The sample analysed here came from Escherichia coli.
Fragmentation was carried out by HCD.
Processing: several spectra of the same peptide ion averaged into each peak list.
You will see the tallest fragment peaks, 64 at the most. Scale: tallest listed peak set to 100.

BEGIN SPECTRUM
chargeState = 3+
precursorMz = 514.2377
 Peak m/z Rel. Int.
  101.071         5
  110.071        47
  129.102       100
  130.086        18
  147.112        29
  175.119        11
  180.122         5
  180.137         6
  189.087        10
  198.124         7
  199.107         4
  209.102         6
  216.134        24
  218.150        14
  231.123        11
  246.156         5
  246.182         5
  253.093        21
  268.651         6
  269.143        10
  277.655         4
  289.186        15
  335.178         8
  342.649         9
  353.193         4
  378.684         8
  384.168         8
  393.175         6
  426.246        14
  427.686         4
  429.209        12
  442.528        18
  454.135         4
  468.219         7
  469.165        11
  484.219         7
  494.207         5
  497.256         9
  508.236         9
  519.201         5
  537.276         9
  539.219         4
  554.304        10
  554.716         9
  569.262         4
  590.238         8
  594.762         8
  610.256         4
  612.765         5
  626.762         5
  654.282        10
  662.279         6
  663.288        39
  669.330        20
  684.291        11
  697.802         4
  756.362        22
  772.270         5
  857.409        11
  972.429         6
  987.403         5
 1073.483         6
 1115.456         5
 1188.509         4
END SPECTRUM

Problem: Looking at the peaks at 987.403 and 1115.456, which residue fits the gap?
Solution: The gap comes to 128.053. The residue that fits is glutamine (Q), residue mass 128.059.

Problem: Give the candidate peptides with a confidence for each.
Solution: SKHDTDTSDQHAAK
Estimated probability: 0.99
Other candidates: none

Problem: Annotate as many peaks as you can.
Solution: imm. Q 101.071, imm. H 110.071, y1-H2O 129.102, y1-NH3 130.086, y1 147.112, int. TS 189.087, b2-H2O 198.124, b2-NH3 199.107, int. HA 209.102, b2 216.134, y2 218.150, int. HD 253.093, y5-NH3++ 269.143, y5++ 277.655, y3 289.186, b6++ 342.649, b3 353.193, y7++ 378.684, b7-H2O++ 384.168, b7++ 393.175, y4 426.246, b8-H2O++ 427.686, y8++ 429.209, y12+++ 442.528, b4 468.219, int. HDTD 469.165, b9++ 494.207, p-H2O+++ 508.236, y5-NH3 537.276, y5 554.304, b5 569.262, y11++ 594.762, b11++ 626.762, y12-H2O++ 654.282, b12++ 662.279, y12++ 663.288, y6 669.330, b6 684.291, b13++ 697.802, y7 756.362, y8 857.409, y9 972.429, b9 987.403, y10 1073.483, b10 1115.456, y11 1188.509